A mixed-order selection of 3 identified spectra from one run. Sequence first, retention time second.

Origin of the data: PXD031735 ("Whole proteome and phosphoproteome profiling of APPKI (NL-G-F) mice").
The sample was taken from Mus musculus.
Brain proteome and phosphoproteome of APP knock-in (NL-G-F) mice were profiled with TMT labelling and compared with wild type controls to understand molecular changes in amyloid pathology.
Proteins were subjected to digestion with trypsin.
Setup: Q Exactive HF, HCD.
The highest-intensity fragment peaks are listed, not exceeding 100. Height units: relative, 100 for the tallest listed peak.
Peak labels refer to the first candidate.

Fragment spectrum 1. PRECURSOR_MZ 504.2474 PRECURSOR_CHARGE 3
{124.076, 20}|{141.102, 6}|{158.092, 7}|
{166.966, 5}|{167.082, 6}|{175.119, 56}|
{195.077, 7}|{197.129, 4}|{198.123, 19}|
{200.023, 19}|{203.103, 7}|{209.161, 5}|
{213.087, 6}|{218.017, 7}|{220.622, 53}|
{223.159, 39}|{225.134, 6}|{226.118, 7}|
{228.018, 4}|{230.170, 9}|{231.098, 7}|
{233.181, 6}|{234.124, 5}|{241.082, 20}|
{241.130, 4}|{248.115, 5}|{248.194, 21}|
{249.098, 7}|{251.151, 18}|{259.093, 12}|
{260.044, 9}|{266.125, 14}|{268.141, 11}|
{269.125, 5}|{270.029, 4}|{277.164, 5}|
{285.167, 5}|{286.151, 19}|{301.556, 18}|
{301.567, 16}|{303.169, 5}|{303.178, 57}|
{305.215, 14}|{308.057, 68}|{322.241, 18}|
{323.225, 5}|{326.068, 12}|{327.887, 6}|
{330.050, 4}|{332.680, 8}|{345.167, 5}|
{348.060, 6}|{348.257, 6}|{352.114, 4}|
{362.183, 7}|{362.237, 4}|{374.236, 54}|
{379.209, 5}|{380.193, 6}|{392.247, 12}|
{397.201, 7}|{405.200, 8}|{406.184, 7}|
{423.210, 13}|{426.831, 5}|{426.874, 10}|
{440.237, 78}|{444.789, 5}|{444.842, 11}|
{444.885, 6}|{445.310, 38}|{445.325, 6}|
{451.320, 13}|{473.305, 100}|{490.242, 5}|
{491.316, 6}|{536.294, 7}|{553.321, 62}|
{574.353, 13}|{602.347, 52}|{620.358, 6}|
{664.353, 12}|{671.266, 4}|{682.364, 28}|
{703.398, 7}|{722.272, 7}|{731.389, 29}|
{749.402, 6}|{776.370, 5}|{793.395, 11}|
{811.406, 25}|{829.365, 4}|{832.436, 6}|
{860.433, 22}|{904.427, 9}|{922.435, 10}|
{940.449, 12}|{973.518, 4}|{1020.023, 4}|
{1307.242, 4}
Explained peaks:
  158.092 y1-NH3
  175.119 y1
  220.622 y3++
  231.098 internal EE-CO
  241.082 internal EE-H2O
  251.151 internal LH
  259.093 internal EE
  266.125 internal HQ
  277.164 y4++
  285.167 y2-H2O
  286.151 y2-NH3
  303.178 y2
  305.215 tag ion
  332.680 y5-H2O++
  362.183 internal ELH-H2O
  379.209 internal LHQ
  380.193 internal ELH
  397.201 y6-H2O++
  423.210 y3-NH3
  440.237 y3
  473.305 b2-H3PO4
  536.294 y4-NH3
  553.321 y4
  602.347 b3-H3PO4
  664.353 y5-H2O
  682.364 y5
  731.389 b4-H3PO4
  793.395 y6-H2O
  811.406 y6
  829.365 b4
  860.433 b5-H3PO4
  922.435 y7-H2O
  940.449 y7
  973.518 b6-H3PO4
Rank 1: [+304.2071]-S[+79.9663]VEEELHQR
Match probability: 0.99
Next best: none
Recorded at 29.3 min

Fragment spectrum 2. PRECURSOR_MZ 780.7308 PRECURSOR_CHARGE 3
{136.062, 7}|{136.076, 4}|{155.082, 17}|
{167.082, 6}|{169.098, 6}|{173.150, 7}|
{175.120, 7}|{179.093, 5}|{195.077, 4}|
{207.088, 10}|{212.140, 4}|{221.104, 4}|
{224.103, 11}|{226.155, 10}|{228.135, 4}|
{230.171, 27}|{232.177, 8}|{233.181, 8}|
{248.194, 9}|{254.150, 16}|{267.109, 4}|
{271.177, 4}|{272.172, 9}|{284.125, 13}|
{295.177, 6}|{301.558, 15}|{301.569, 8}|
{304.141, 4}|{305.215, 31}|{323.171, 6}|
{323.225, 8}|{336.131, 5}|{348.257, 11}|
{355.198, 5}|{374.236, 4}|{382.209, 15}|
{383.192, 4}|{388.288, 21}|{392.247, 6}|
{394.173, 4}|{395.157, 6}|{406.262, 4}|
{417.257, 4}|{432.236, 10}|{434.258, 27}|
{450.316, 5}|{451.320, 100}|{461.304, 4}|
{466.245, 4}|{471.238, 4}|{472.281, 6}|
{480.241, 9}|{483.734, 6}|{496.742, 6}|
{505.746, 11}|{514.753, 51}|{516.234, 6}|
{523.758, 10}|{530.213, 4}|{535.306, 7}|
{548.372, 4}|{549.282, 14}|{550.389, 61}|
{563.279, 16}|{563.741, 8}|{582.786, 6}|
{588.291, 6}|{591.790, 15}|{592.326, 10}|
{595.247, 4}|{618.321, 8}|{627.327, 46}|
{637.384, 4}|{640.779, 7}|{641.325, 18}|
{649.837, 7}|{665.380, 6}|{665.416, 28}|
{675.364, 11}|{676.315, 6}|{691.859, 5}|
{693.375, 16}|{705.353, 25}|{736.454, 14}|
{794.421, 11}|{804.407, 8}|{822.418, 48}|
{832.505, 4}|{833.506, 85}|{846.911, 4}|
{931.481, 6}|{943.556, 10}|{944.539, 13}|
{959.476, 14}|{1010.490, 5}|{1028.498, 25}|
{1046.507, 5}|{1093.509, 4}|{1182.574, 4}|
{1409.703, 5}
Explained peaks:
  155.082 internal PG
  169.098 internal PA
  228.135 internal VQ
  254.150 internal PGV
  267.109 internal EH
  284.125 internal PAD
  305.215 tag ion
  382.209 internal PGVQ
  383.192 internal PADV
  406.262 a1
  417.257 y5++
  434.258 b1
  451.320 y1
  471.238 b6-H2O++
  472.281 y6-H2O++
  480.241 b6++
  514.753 b7-H3PO4++
  535.306 b2
  550.389 y2
  563.279 b8-H3PO4++
  563.741 b7++
  591.790 b9-H3PO4++
  592.326 b3
  640.779 b9++
  641.325 b10-H3PO4++
  665.380 a4
  665.416 y3
  675.364 b4-H2O
  693.375 b4
  705.353 b11-H3PO4++
  736.454 y4
  794.421 a5
  804.407 b5-H2O
  822.418 b5
  833.506 y5
  846.911 b14-H3PO4++
  931.481 a6
  943.556 y6-H2O
  944.539 y6-NH3
  959.476 b6
  1028.498 b7-H3PO4
  1182.574 b9-H3PO4
  1409.703 b11-H3PO4
Rank 1: [+304.2071]-ETGTEHS[+79.9663]PGVQPADVK[+304.2071]
Match probability: 0.99
Next best: none
Recorded at 37.0 min

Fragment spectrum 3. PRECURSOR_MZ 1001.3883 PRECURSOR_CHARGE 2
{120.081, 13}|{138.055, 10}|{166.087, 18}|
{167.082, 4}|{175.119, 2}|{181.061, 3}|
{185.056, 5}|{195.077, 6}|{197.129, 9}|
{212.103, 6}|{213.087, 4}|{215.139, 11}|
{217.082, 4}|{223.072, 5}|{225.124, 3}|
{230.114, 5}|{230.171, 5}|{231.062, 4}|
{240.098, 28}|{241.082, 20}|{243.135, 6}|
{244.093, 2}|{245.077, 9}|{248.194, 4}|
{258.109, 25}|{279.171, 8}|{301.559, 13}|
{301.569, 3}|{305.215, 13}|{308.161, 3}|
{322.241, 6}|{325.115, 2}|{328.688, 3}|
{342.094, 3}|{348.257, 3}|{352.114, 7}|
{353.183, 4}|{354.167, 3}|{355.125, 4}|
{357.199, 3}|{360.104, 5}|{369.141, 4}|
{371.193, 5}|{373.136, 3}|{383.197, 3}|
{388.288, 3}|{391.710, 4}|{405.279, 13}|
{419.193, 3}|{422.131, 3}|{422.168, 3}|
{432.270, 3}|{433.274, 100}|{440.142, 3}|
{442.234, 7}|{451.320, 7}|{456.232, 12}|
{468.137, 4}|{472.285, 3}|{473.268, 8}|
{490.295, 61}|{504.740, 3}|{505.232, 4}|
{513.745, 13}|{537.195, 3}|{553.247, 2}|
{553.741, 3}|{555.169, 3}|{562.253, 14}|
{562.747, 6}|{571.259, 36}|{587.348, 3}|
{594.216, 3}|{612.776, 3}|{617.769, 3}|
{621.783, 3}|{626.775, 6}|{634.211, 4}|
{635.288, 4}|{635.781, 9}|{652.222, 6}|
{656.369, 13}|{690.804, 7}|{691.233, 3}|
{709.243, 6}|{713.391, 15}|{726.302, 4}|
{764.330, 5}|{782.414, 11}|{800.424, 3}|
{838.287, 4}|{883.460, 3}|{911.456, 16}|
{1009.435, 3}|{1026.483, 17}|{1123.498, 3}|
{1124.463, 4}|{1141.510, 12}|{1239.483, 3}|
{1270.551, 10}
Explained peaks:
  120.081 imm F
  166.087 y1
  279.171 y2
  305.215 tag ion
  342.094 internal EDD-H2O
  353.183 internal QEL-H2O
  355.125 internal DEQ-H2O
  360.104 internal EDD
  371.193 internal QEL
  373.136 internal DEQ
  405.279 a1
  433.274 b1
  472.285 b2-H2O
  473.268 b2-NH3
  490.295 b2
  587.348 b3
  656.369 b4-H3PO4
  713.391 b5-H3PO4
  1009.435 b7-H3PO4
  1124.463 b8-H3PO4
  1239.483 b9-H3PO4
Rank 1: [+304.2071]-QGPS[+79.9663]GS[+79.9663]EDDEQELF
Match probability: 0.99
Next best: none
Recorded at 101.4 min